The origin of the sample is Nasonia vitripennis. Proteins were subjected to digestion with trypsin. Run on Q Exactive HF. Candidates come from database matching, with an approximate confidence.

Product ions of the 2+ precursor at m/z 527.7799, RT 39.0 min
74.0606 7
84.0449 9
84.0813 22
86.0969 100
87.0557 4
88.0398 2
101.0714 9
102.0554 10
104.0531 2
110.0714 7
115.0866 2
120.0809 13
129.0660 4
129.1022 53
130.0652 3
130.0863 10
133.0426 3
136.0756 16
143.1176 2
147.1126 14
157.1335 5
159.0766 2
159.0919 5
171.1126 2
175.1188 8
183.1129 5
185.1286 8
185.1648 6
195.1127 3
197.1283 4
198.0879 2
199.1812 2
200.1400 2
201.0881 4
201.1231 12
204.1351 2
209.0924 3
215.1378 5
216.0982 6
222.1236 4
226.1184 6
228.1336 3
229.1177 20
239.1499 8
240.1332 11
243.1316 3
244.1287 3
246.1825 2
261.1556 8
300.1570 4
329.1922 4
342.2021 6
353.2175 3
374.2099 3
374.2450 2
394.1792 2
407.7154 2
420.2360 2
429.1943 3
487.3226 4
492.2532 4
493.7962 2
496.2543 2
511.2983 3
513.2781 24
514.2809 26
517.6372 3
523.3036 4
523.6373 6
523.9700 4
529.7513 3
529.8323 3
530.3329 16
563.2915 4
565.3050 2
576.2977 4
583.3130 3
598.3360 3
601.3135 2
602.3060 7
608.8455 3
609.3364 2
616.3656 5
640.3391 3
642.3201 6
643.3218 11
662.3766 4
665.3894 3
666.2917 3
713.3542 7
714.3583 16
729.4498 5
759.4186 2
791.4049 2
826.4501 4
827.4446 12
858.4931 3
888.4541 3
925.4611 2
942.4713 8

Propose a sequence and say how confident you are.
1) IDLAEPSGPR (confidence 0.99)

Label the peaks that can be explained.
175.1188 [y1+], 329.1922 [y3+], 513.2781 [y5+], 642.3201 [y6+], 713.3542 [y7+], 229.1177 [b2+], 342.2021 [b3+], 496.2543 [y5-NH3+], 201.1231 [a2+], 300.1570 [internal DLA], 429.1943 [internal DLAE], 84.0449 [immonium E-H2O], 86.0969 [immonium L/I], 88.0398 [immonium D], 102.0554 [immonium E]